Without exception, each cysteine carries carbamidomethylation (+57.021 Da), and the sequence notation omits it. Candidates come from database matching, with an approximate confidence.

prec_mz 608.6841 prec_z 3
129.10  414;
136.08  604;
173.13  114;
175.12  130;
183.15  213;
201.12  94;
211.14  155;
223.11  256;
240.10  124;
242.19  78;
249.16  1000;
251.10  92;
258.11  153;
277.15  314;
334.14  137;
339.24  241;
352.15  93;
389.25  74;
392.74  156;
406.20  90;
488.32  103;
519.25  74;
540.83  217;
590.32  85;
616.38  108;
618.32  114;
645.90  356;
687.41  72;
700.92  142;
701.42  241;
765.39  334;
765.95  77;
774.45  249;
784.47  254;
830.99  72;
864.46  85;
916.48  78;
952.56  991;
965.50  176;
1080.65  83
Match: YIEQPIKPAPAQVTIR [secure]
PTMs: none; Chemical formula: C84H138N22O23; Calculated monoisotopic mass: 1823.0305 Da; Precursor error: -0.0 ppm; Cleavages seen: 12 of 15; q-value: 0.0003; Protein's organism: Psylliodes chrysocephalus; Neutral mass: 1823.030 Da; Order not shown by the fragments: P5-I6, P8-A9, T14-I15
Peak labels: a2 = 249.16, y9 = 952.56, Imm-Y = 136.08, y12++ = 645.90, b2 = 277.15, y7 = 784.47, y14++ = 774.45, internal PIK = 339.24, y13-NH3++ = 701.42, y10++ = 540.83, internal PI-CO = 183.15, y7++ = 392.74, internal PI = 211.14, internal EQ = 258.11, y13-H2O++ = 700.92, y1 = 175.12, internal EQ-H2O = 240.10, internal VT-CO = 173.13, y5 = 616.38, y4 = 488.32, internal VT = 201.12, b3 = 406.20, y10 = 1080.65, internal IK = 242.19, y3 = 389.25, y15++ = 830.99, y6 = 687.41

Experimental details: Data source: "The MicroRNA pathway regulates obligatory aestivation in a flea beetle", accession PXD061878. Sample organism: Psylliodes chrysocephalus. Digested with trypsin. Measured on Q Exactive (HCD).